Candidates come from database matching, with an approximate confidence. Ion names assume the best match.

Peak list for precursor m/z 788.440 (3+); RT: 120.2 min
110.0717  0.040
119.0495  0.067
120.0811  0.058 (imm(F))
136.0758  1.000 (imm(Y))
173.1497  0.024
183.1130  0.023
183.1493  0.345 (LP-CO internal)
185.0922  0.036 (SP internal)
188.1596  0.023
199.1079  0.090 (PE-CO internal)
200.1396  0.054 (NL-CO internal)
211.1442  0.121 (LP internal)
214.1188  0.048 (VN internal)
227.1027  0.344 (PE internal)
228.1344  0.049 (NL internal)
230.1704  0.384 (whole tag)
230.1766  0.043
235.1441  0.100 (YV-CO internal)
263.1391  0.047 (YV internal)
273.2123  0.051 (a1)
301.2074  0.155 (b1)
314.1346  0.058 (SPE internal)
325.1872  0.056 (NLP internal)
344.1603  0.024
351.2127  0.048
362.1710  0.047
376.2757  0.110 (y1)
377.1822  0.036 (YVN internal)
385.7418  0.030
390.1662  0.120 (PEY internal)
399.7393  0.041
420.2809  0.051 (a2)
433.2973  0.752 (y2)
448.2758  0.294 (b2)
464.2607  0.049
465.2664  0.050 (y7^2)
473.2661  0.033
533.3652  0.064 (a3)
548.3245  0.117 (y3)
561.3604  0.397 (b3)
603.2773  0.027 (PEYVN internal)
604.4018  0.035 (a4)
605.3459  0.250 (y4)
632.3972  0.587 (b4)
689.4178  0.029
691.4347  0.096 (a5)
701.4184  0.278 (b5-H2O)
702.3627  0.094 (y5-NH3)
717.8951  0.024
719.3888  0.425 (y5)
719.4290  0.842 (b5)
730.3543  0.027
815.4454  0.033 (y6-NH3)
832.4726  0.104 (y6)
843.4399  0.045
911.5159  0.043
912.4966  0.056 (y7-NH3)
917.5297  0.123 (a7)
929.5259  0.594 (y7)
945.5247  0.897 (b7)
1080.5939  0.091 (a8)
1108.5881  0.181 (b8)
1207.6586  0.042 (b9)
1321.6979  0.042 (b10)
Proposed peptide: [TMT6plex]-AFLASPEYVNLPINGN[Deamidated]GK[TMT6plex] [0.99]
Elemental formula: C103[13C]8H173N23[15N]2O31; Theoretical neutral mass: 2362.2938 Da; Explained intensity: 94%; Cleavages seen: 16 of 17; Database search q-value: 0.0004; Order taken from the database: P6-E7

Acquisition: Sampled organism(s): Homo sapiens. Experimental condition: run type: fraction series; material: cells; fraction: 7. Digested with trypsin. Which instrument and fragmentation? Q Exactive HF and HCD.